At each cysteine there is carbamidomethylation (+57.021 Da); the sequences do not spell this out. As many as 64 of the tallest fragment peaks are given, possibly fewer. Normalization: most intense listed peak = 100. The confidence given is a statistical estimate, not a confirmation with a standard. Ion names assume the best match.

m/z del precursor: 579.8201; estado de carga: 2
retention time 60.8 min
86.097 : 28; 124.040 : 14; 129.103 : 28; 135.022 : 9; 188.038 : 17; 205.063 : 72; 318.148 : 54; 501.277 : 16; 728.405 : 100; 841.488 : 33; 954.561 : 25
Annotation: y5 (501.277), y8 +GGI (728.405), y9 +L (841.488), y10 +L (954.561), b2 +GM[Oxidation] (205.063), b3 +L (318.148), imm. L/I (86.097)
Top candidate: GM[Oxidation]LLGGIAGTPR
Estimated probability: 0.90
Calculated monoisotopic mass: 1157.6227 Da | Bond coverage: 4 of 11 | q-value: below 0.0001 | Order not shown by the fragments: G1-M2, G5-I7, A8-R12

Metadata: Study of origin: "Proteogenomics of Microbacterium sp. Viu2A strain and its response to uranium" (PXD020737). The specimen is from Microbacterium sp. Recorded for this sample: strain: Viu2A. Proteins were proteolysed with trypsin. The spectra were recorded on Q Exactive HF.